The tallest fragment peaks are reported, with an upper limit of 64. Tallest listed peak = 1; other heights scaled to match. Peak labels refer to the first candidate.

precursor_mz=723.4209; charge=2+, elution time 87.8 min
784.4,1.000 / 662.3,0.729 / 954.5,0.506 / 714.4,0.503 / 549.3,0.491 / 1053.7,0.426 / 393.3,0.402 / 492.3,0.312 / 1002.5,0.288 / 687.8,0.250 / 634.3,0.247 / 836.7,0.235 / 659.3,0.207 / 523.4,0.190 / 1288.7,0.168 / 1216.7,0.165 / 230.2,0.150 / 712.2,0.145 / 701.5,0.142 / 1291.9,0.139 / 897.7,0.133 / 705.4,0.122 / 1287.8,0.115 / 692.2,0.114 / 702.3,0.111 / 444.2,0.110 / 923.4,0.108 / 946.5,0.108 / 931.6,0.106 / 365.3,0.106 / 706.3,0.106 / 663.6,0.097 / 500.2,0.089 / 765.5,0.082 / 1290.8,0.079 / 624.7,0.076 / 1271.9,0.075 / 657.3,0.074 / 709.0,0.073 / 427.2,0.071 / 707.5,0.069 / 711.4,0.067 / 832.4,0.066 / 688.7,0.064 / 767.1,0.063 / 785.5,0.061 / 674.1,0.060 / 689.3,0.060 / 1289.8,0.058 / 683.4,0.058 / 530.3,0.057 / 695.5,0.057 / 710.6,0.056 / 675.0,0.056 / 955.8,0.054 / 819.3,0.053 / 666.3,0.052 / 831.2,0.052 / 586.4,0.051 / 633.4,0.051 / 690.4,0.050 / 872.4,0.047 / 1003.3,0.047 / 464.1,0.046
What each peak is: 365.3 is a1, 393.3 is b1, 427.2 is y4-NH3, 444.2 is y4, 492.3 is b2, 549.3 is b3, 586.4 is y6, 634.3 is a4, 662.3 is b4, 714.4 is parent-H2O^2, 784.4 is y8, 785.5 is y8 13C, 832.4 is a6, 897.7 is y9, 931.6 is b7, 954.5 is y10, 1002.5 is b8, 1053.7 is y11, 1271.9 is b11
Best candidate: (tmt)-YVGIPTAAPATR - 99%
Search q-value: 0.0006; Taxon: Paratrimastix pyriformis; Residues whose order the peaks leave open: P5-T6, P9-T11

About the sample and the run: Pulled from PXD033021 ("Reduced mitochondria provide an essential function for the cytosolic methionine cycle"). The sample is from Paratrimastix pyriformis. The protein sample was treated with trypsin for digestion. These are CID spectra acquired on Orbitrap Fusion. Fragment m/z values are accurate only to about 0.5.